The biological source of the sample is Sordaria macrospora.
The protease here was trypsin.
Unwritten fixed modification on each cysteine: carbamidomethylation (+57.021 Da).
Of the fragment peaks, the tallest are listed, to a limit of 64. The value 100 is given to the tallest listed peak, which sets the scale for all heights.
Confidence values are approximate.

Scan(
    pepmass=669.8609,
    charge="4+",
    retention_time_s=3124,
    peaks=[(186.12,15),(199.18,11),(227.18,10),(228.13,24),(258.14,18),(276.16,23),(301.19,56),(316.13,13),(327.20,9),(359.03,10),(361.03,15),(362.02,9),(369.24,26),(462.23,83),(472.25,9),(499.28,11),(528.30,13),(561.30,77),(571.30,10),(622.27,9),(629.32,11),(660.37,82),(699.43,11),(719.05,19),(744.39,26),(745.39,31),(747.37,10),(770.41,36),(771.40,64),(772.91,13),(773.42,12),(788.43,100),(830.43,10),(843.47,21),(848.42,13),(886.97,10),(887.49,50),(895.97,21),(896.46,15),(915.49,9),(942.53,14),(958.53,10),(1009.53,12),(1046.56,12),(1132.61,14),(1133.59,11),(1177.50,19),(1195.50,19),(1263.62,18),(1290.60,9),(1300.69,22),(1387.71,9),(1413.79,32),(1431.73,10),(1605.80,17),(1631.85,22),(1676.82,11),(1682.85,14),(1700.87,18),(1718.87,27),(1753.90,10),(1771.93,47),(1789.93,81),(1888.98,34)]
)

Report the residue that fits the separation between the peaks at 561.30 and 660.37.
Gap 99.07: valine (V), residue mass 99.07.

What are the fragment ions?
276.16 = y2 +EK | 462.23 = y3 +W | 561.30 = y4 +V | 660.37 = y5 +V | 788.43 = y6 +Q | 887.49 = y7 +V | 958.53 = y8 +A | 1132.61 = y10 +SS | 1263.62 = y11 +M | 745.39 = y13++ +LI | 1700.87 = y15 +PN | 499.28 = b5 | 848.42 = b8 +PHD | 1300.69 = b12 | 1413.79 = b13 +I | 772.91 = b14++ +M | 1631.85 = b15 +S | 1718.87 = b16 +S | 1789.93 = b17 +A | 1888.98 = b18 +V | 258.14 = y2-H2O | 770.41 = y6-H2O | 771.40 = y6-NH3 | 830.43 = b8-H2O | 1771.93 = b17-H2O | 886.97 = b17-NH3++ | 186.12 = int(GK) | 199.18 = int(LI-CO) | 227.18 = int(LI) | 228.13 = int(NL) | 316.13 = int(WE) | 327.20 = int(VQV) | 472.25 = int(NLIM)

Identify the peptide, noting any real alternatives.
IAEGKPHDKPNLIMSSAVQVVWEK
Posterior probability: 0.99

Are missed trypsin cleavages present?
No missed sites.